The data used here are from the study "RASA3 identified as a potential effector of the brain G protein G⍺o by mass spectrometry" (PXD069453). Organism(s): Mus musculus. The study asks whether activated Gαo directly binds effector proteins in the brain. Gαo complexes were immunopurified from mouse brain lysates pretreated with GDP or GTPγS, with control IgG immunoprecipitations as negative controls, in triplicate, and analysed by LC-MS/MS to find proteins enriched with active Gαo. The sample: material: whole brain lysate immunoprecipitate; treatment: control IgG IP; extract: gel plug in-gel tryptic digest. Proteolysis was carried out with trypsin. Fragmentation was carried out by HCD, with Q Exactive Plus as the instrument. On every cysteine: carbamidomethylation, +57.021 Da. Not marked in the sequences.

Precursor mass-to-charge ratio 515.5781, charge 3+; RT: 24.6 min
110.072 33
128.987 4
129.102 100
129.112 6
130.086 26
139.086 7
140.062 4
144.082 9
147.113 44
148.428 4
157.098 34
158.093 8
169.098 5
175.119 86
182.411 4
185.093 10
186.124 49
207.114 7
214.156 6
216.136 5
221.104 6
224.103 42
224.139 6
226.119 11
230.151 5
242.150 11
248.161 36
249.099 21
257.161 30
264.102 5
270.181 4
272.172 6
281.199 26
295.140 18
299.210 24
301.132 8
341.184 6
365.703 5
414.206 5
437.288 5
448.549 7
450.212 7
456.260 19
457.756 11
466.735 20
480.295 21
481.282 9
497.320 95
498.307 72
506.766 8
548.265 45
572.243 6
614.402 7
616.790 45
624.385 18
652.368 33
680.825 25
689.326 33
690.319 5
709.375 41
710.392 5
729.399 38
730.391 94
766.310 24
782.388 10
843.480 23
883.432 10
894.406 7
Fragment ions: [(110.072, "imm H"), (157.098, "a(2)"), (158.093, "y(1)-NH3"), (175.119, "y(1)"), (185.093, "b(2)"), (295.140, "b(3)-H2O"), (450.212, "b(4)"), (466.735, "y(9)^2"), (548.265, "y(10)^2"), (616.790, "y(11)^2"), (680.825, "y(12)^2"), (689.326, "y(7)")]
Hits:
1) SPQHYSRPGSESGR 90%
Precursor mass error: -0.2 ppm
Intensity explained: 25%
Bonds covered: 6 of 13
Protein's organism: Mus musculus
Neutral mass: 1543.712 Da